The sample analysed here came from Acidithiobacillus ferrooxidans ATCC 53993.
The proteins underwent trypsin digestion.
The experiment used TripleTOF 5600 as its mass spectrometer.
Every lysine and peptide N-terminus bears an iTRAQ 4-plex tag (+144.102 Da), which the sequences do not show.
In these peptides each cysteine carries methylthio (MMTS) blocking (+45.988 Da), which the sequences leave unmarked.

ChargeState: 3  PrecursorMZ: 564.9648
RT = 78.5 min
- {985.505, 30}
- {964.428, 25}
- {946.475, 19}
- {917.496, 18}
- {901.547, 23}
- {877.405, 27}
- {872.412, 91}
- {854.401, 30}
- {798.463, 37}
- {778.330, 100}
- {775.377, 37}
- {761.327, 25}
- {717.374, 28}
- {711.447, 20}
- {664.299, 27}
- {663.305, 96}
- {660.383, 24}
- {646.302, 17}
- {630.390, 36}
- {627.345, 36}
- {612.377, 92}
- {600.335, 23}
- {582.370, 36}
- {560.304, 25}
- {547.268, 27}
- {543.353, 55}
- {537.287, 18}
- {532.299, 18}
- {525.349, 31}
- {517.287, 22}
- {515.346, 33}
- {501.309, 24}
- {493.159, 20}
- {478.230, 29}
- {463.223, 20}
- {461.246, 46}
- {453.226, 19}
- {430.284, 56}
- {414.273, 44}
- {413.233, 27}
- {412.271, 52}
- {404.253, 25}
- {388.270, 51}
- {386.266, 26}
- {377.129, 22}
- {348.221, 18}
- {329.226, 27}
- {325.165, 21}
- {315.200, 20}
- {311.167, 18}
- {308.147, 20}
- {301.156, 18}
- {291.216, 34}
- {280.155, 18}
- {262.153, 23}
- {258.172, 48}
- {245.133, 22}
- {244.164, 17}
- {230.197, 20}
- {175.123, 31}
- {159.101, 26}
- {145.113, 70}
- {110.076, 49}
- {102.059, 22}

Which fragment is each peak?
* 778.330 = y(7)+
* 663.305 = y(6)+
* 612.377 = b(5)-H2O+
* 430.284 = b(3)+
* 543.353 = b(4)+
* 412.271 = b(3)-H2O+
* 630.390 = b(5)+
* 525.349 = b(4)-H2O+
* 478.230 = y(4)+
* 329.226 = b(2)+
* 877.405 = y(8)+
* 964.428 = y(9)+
* 262.153 = y(2)+
* 711.447 = b(6)-H2O+
* 230.197 = a(1)+

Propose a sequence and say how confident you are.
IATLSVSVDGQSESR [99%]

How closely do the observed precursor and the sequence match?
Expected m/z 564.9677; deviation -5.1 ppm.

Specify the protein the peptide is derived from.
Uncharacterized protein (DN052_09045, A0A2W1K234), residues 80 to 94.